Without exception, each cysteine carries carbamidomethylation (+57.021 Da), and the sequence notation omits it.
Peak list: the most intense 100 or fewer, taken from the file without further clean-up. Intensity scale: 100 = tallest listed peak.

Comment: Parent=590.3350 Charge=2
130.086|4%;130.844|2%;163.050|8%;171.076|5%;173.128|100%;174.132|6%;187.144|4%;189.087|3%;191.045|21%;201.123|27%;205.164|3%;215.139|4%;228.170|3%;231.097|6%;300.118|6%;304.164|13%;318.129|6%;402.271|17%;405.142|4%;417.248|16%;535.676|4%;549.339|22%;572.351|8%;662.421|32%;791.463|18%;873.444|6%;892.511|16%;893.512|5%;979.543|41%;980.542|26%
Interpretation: SLSTELFK[Formyl]VK - 85%; or another sequence or form - 15%
Formula: C54H90N12O17 | Calculated mass: 1178.6547 Da | Precursor mass error: +0.6 ppm | Share of listed intensity explained: 85% | Bond coverage: 6 of 9 | Source protein: Myosin-4 (Myh4, Q5SX39) | Protein positions: 1480-1489 | Taxon: Mus musculus | Neutral mass: 1178.655 Da | Residues the ladder does not order: S1-L2, K8-K10
Explained peaks: y_1-NH3 at 130.086, int. ST-H2O at 171.076, a_2 at 173.128, a_2 iso1 at 174.132, int. ST at 189.087, b_2 at 201.123, y_2-H2O at 228.170, int. TE at 231.097, int. STE-H2O at 300.118, int. FK[Formyl] at 304.164, int. STE at 318.129, y_3 at 402.271, int. LFK[Formyl] at 417.248, y_4 at 549.339, y_5 at 662.421, y_6 at 791.463, y_7 at 892.511, y_7 iso1 at 893.512, y_8 at 979.543, y_8 iso1 at 980.542

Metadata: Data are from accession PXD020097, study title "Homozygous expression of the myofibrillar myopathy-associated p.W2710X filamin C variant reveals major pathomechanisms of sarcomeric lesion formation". The sample was prepared from Mus musculus. Experimental condition: material: soleus muscle fiber sarcoplasm, laser-microdissected; extract: tryptic digest. The proteins were cleaved with trypsin. Instrument = Q Exactive.